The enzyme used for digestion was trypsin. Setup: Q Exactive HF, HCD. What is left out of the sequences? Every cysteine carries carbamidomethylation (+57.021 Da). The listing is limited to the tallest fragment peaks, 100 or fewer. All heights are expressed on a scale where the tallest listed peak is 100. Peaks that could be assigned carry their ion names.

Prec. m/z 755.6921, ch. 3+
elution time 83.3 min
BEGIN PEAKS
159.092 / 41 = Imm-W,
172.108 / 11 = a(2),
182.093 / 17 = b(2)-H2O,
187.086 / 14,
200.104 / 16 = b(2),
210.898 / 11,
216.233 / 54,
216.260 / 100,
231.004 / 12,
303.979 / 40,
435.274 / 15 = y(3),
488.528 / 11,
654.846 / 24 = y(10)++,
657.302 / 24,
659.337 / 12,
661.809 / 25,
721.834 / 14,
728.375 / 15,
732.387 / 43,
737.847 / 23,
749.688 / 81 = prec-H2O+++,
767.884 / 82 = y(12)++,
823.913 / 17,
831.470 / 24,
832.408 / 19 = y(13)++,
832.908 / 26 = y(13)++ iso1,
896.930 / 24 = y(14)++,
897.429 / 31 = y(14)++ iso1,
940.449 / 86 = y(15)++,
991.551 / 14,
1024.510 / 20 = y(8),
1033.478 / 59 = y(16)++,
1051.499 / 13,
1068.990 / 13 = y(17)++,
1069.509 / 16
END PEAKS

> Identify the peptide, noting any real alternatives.
QAWSEEPEQRPTFEDIFR, near certain

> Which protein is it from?
Retinal guanylyl cyclase 1 isoform X1 (gucy2d, A0AC58JH69), residues 824 to 841.